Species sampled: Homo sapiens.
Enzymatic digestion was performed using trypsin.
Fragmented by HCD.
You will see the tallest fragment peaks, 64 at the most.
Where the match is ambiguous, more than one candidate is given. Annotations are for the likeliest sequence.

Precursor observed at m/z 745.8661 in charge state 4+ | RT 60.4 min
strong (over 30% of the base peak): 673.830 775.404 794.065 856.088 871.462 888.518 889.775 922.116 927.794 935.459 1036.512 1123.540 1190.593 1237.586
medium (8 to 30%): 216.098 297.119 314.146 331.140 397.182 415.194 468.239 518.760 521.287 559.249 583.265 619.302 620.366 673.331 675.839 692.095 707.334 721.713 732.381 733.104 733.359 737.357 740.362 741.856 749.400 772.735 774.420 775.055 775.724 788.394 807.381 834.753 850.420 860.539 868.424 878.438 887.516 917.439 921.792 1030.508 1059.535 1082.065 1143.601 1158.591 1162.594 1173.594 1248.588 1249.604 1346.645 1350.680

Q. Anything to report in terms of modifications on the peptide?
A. Yes. Modification(s): carbamidomethylation on C7 and oxidation on M25.

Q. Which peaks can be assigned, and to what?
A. 521.287 -> y4, 749.400 -> y6 +EV, 878.438 -> y7 +E, 935.459 -> y8 +G, 468.239 -> y8 2+, 1036.512 -> y9 +T, 518.760 -> y9 2+, 1123.540 -> y10 +S, 1237.586 -> y11 +N, 619.302 -> y11 2+, 1350.680 -> y12 +I, 675.839 -> y12 2+, 732.381 -> y13 2+ +L, 1082.065 -> y20 2+, 721.713 -> y20 3+, 775.055 -> y21 3+ +C[+57.0215], 1190.593 -> y22 2+ +G, 794.065 -> y22 3+, 856.088 -> y23 3+ +W, 889.775 -> y24 3+ +T, 927.794 -> y25 3+ +N, 314.146 -> b3 +AQN, 415.194 -> b4 +T, 871.462 -> y8-CH4SO, 1173.594 -> y11-CH4SO, 1158.591 -> y22-CH4SO 2+, 297.119 -> b3-NH3, 397.182 -> b4-H2O, 583.265 -> b5-H2O, 807.381 -> b15-NH3 2+, 216.098 -> internal-NT

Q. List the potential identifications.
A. AQNTWGC[+57.0215]GNSLRTALINSTGEEVAM[+15.9949]RK
Assignment confidence: 99%
Next best: n/a

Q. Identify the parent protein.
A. Prelamin-A/C (LMNA, P02545), residues 516 to 542.

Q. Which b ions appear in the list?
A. b3 and b4.